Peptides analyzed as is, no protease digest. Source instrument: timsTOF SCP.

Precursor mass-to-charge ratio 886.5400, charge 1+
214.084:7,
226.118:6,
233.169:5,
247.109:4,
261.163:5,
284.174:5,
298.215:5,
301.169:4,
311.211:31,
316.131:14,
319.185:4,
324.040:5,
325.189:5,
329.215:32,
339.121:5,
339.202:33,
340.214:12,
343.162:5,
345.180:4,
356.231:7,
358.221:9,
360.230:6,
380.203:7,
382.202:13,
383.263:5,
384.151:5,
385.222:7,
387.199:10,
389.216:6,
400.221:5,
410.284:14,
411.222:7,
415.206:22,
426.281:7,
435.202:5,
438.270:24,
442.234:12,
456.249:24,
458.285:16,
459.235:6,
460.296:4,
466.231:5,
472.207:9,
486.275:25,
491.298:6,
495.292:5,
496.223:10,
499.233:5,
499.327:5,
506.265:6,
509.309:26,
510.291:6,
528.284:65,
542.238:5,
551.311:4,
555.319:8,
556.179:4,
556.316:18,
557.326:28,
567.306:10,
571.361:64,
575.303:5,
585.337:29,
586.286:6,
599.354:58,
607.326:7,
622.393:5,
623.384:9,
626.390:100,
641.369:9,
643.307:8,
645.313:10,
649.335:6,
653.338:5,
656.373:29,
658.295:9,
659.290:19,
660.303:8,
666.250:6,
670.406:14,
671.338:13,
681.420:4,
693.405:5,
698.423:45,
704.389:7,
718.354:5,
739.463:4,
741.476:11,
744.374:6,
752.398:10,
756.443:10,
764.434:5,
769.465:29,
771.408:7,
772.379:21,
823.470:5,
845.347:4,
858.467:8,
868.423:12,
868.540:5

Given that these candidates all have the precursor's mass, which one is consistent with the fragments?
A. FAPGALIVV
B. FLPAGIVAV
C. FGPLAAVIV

Candidate B. Matches (b and y ions) = 5 for A, 9 for B and 5 for C.

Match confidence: near certain, 99%
Fragment matches:
int PAG: 226.118
a2: 233.169
b2: 261.163
int LPAG: 339.202
b3: 358.221
y4-H2O: 383.263
int PAGIV: 438.270
y5: 458.285
b5: 486.275
int PAGIVA: 509.309
a6: 571.361
b6: 599.354
y7: 626.390
b7: 698.423
y8: 739.463
a8: 741.476
b8: 769.465
precursor-H2O: 868.540